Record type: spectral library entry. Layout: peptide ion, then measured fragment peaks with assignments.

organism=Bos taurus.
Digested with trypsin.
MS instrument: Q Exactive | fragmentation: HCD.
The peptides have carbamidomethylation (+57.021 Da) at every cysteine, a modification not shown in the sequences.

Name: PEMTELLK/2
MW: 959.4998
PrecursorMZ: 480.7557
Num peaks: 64
147.113 796 y1
152.143 82
186.092 76
199.108 394 a2
201.123 75
216.027 235
223.053 142
227.103 365 b2
229.118 166
230.129 326
231.113 740
233.164 63
248.139 198
251.103 84
258.123 234
259.105 89
260.197 174 y2
260.634 64
270.170 811
276.171 84
279.098 122
280.111 186
283.144 120
294.182 588
331.234 96
334.176 72
342.165 64
358.142 70 b3
362.136 63 internal EMT
371.207 117
372.191 122
373.280 79 y3
392.180 135
457.245 636
471.740 969
475.223 89 internal MTEL
486.235 676
487.225 220
494.300 145
501.301 125
520.263 61
554.260 75
572.272 999
587.387 179
588.233 75 b5
593.366 145
603.372 111 y5
621.303 146
622.299 63
649.297 426
683.319 79
685.355 790
699.427 97
701.315 95 b6
734.411 520 y6
747.369 133
754.359 62
768.375 85
796.365 136
807.458 82
832.424 183
845.443 63 y7-H2O
846.444 73
863.454 496 y7
Estimated probability: 0.99

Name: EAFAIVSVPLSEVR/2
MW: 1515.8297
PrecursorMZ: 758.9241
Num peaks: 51
147.113 78
169.133 171
171.114 54
173.091 55 a2
173.129 87 internal LS-CO
175.118 97 y1
183.112 53 internal LS-H2O
185.165 94
186.705 52
201.087 155 b2
201.124 54 internal LS
215.139 94
217.082 72 internal SE
233.164 74
237.126 68
244.095 71
274.187 72 y2
290.150 65 internal AFA
299.064 85
303.992 229
307.944 50
314.171 72
330.145 211 b3-H2O
332.196 60 internal FAI
348.156 261 b3
349.165 89
387.199 59
401.182 206 b4-H2O
415.219 75
419.191 288 b4
429.084 61
453.878 54
504.280 86 a5
514.273 87 b5-H2O
532.278 143 b5
566.653 53
576.274 74
587.284 143
679.334 97
690.346 61
700.398 818 y6
732.352 78
799.472 254 y7
800.457 72
829.426 96
886.497 801 y8
969.974 78
985.570 999 y9
1018.505 106
1098.664 250 y10
1169.693 124 y11
Estimated probability: 0.85